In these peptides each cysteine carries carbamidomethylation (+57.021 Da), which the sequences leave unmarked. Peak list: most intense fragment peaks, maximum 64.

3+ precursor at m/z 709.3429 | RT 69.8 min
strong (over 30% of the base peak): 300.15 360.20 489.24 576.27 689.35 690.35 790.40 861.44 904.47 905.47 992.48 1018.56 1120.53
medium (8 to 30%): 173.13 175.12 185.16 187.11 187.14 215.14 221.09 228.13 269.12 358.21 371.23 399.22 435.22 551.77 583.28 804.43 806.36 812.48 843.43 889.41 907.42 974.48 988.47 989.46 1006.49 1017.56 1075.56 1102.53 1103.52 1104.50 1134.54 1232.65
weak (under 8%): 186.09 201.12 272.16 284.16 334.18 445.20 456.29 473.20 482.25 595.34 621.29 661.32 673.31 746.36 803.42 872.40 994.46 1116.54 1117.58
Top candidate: YGLTGEGQTVQMATLSEGQR
Estimated probability: 0.99
Formula: C88H144N26O33S; Calculated mass: 2125.0110 Da; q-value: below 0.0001; Source protein: ABC transporter ATP-binding protein ARB1 (ARB1, P40024); Measured neutral mass: 2125.007 Da
Explained peaks: {"internal-TV-CO": 173.13, "y1": 175.12, "internal-GQ": 186.09, "internal-LT-CO": 187.14, "internal-TV": 201.12, "internal-LT": 215.14, "b2": 221.09, "internal-VQ": 228.13, "internal-GLT": 272.16, "b3": 334.18, "y3": 360.20, "b4": 435.22, "y4": 489.24, "y10-H2O 2+": 551.77, "y5": 576.27, "b6": 621.29, "y6": 689.35, "y7": 790.40, "b8": 806.36, "y8-H2O": 843.43, "y8": 861.44, "b9-H2O": 889.41, "b9": 907.42, "b10-H2O": 988.47, "b10-NH3": 989.46, "y9": 992.48, "b10": 1006.49, "y10-H2O": 1102.53, "y10-NH3": 1103.52, "b11-H2O": 1116.54, "y10": 1120.53, "b11": 1134.54}

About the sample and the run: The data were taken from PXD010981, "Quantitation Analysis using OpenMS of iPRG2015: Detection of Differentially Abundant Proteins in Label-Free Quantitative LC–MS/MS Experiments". The sample comes from Saccharomyces cerevisiae. Conditions of this sample: strain: S288c (ATCC 204508); material: tryptic digest of whole cells with spiked-in protein digests; spike-in mixture: sample 1. Protein digestion was performed with trypsin. Run on Q Exactive, fragmented with HCD.